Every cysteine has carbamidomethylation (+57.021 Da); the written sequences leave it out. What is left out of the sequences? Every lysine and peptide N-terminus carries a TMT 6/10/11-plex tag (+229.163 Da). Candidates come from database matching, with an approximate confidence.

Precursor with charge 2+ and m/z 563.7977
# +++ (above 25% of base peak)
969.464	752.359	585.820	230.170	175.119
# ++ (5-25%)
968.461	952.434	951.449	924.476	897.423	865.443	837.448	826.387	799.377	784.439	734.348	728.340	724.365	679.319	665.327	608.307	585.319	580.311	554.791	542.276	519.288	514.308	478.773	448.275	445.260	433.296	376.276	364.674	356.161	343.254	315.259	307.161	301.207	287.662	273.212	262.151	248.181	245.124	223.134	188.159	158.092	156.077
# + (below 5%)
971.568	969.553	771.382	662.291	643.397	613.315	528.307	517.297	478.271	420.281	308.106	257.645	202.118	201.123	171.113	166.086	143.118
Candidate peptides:
  AFCGSLSR	secure, 99%
Mods: only the fixed ones
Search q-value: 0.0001
Protein match: Regenerating islet-derived protein 3-beta (Reg3b, P35230)
Observed mass: 1125.581 Da
Peak labels: y1-NH3 158.092 | y1 175.119 | intact tag 230.170 | y2-NH3 245.124 | y2 262.151 | a1 273.212 | b1 301.207 | a2 420.281 | b2 448.275 | y5 519.288 | precursor-H2O^2+ 554.791 | a3 580.311 | b3 608.307 | y6-NH3 662.291 | b4 665.327 | y6 679.319 | a5 724.365 | b5-H2O 734.348 | b5 752.359 | y7 826.387 | a6 837.448 | b6 865.443

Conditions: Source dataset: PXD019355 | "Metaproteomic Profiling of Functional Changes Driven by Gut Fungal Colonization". This one is from Mus musculus. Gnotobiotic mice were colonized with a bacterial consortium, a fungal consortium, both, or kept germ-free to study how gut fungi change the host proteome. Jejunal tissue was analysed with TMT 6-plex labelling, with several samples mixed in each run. Sample details: material: jejunal tissue. Protease for the digest: trypsin. Measured on Orbitrap Fusion Lumos (HCD).